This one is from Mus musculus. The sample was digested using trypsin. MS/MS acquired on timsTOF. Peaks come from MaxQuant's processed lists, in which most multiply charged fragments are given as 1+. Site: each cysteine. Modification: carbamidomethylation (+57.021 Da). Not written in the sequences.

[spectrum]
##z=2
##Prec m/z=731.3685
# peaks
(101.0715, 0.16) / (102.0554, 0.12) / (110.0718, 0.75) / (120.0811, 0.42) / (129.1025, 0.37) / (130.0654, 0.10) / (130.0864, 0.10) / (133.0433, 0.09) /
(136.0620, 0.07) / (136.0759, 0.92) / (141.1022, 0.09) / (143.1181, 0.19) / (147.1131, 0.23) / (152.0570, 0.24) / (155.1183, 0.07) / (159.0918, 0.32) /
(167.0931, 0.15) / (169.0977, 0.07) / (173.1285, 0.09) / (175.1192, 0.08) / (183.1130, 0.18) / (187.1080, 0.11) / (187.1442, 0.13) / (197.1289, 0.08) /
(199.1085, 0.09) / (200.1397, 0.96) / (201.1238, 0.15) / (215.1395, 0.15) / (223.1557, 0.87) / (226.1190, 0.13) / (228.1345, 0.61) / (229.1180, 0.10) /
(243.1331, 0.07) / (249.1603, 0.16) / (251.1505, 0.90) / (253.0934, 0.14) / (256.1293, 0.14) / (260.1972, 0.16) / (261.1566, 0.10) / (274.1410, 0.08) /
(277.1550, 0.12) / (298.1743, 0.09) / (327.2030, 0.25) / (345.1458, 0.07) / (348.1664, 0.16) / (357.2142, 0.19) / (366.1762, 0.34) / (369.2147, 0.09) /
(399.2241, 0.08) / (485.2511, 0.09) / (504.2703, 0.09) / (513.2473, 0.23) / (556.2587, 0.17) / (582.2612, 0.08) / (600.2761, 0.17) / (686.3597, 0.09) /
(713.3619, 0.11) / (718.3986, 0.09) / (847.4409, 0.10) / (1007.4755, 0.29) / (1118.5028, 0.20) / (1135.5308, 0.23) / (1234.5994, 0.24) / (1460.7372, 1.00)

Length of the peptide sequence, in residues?
Length: 12 residues.

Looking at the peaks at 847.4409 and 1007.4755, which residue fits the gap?
The step is 160.0346; cysteine (C) with carbamidomethylation has residue mass 160.0306 and matches it.

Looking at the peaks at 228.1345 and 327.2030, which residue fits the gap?
The distance between the peaks is 99.0685, which fits the residue mass of valine (V), 99.0684.

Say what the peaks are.
- 147.1131: y1 +K
- 260.1972: y2 +L
- 504.2703: y4 +ED
- 718.3986: y6 +TL
- 847.4409: y7 +E
- 1007.4755: y8 +C
- 1135.5308: y9 +Q
- 1234.5994: y10 +V
- 228.1345: b2 +NL
- 327.2030: b3 +V
- 129.1025: y1-H2O
- 130.0864: y1-NH3
- 357.2142: y3-H2O
- 1118.5028: y9-NH3
- 200.1397: a2
- 101.0715: imm Q
- 102.0554: imm E
- 133.0433: imm C(cam)

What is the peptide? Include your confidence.
1. NLVQCETLEDLK | firm

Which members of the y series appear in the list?
y1, y2, y4, y6, y7, y8, y9 and y10.

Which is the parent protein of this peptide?
V-type proton ATPase subunit d 1 (Atp6v0d1, P51863), residues 35 to 46 (not unique: other genes encoding it, 1).

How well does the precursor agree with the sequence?
+3.0 ppm, based on a calculated m/z of 731.3663.

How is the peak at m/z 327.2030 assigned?
m/z 327.2030 is due to b3, that is, the first 3 residues (NLV), charge 1+.